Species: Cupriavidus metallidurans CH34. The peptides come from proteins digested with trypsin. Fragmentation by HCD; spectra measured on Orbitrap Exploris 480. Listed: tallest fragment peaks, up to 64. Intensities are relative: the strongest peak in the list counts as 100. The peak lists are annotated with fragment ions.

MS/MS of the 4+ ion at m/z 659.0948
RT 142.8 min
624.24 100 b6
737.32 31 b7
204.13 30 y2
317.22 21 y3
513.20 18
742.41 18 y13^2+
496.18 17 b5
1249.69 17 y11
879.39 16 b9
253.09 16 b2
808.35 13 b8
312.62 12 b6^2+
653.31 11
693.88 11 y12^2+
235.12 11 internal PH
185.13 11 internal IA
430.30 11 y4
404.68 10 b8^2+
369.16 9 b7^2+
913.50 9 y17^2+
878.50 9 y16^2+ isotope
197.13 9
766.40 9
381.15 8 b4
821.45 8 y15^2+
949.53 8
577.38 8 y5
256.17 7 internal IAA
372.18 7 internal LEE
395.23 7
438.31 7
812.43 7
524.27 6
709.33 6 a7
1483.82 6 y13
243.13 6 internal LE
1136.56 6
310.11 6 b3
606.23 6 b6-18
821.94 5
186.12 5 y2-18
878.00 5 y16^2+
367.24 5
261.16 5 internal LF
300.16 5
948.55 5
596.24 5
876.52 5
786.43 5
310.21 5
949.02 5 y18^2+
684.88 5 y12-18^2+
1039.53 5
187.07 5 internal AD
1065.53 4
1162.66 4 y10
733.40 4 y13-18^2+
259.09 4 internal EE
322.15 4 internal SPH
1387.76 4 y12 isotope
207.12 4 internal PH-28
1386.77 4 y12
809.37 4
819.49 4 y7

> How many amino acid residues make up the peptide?
Length: 25 residues.

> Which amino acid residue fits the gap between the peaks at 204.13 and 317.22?
gap=113.09; residue=leucine or isoleucine (L/I); residue mass=113.08

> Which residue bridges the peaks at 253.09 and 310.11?
The step is 57.02; glycine (G) has residue mass 57.02 and matches it.

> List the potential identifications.
DHGADQIAALASPHSTLEELFLLGK
Posterior probability: 99%
Could also be: none close

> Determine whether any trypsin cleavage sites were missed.
No, none.

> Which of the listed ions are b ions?
b2, b3, b4, b5, b6, b7, b8 and b9.

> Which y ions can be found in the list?
y2, y3, y4, y5, y7, y10, y11, y12, y13, y15, y16, y17 and y18.